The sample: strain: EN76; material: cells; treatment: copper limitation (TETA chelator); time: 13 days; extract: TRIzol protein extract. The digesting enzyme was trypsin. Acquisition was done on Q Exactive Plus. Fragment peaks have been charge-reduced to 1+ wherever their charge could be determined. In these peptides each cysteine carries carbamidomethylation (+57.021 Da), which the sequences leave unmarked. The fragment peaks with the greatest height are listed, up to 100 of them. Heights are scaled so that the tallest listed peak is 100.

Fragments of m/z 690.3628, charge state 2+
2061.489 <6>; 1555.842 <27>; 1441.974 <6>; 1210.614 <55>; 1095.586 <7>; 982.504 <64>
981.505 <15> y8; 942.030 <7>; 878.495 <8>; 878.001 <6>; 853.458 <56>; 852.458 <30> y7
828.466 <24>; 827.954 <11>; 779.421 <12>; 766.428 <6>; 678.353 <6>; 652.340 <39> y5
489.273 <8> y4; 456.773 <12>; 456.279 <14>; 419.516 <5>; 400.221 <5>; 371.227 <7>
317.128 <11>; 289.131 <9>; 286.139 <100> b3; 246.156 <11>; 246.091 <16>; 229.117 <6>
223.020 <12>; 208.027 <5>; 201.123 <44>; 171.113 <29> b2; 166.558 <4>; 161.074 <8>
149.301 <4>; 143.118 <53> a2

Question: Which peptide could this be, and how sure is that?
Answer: {"AVDIESLYSNLR": 0.99}

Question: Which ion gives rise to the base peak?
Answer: Assignment for m/z 286.139: b3, i.e. the first 3 residues (AVD), charge 1+.

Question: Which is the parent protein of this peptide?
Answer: Uncharacterized protein (NVIE_015240, A0A060HGN7), residues 43 to 54.